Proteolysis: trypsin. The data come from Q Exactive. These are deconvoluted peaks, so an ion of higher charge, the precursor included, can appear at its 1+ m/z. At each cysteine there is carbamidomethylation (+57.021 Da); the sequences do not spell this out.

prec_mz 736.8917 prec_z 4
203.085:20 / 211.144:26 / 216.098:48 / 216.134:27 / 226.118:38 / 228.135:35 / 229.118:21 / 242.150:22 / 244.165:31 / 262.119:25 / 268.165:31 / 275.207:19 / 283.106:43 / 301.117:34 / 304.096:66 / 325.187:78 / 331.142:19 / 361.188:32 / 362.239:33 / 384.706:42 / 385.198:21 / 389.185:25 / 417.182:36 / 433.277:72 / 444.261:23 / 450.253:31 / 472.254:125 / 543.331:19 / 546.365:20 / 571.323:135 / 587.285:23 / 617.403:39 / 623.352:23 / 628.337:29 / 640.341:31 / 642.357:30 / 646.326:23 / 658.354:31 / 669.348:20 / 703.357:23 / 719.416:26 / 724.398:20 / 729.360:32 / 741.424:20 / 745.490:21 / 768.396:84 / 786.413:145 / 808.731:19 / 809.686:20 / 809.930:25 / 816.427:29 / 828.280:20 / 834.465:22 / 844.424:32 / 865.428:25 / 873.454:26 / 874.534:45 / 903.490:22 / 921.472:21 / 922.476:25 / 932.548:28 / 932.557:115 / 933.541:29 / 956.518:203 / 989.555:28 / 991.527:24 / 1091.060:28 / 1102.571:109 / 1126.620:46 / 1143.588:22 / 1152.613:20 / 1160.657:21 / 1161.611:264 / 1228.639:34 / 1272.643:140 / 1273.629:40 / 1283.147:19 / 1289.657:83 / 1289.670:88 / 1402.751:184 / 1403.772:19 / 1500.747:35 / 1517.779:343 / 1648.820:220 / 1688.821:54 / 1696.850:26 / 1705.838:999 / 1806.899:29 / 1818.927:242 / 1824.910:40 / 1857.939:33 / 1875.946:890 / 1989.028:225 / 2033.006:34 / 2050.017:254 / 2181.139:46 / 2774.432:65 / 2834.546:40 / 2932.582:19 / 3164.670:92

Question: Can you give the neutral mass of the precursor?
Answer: The m/z less the proton mass (1.00728), all multiplied by 4, is 2943.538 Da.

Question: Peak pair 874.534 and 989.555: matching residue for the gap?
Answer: With a residue mass of 115.027, aspartate (D) matches the gap of 115.021.

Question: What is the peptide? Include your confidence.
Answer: GLPINFVSQLGLGMDIQGDDEKAIASKK
Conf.: high

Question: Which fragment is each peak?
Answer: internal LP (211.144), internal SQ (216.098), internal SK (216.134), internal IN (228.135), internal DI (229.118), internal QL (242.150), internal NF (262.119), b3 (268.165), y2 (275.207), internal GMD (304.096), internal PIN (325.187), internal NFV (361.188), y3 (362.239), internal LGMD (417.182), y4 (433.277), internal PINF (472.254), y5 (546.365), internal PINFV (571.323), y6 (617.403), b6 (642.357), internal PINFVS (658.354), b7-NH3 (724.398), b7 (741.424), y7 (745.490), y22+++ (768.396), y16-H2O++ (844.424), y8 (874.534), b9 (956.518), y9 (989.555), y21++ (1102.571), b11 (1126.620), y11-H2O (1143.588), y11 (1161.611), y12-NH3 (1272.643), b25-H2O++ (1283.147), y12 (1289.670), y13 (1402.751), y14-NH3 (1500.747), y14 (1517.779), y15 (1648.820), y16-NH3 (1688.821), y16 (1705.838), y17 (1818.927), y18-H2O (1857.939), y18 (1875.946), y19 (1989.028), y26 (2774.432)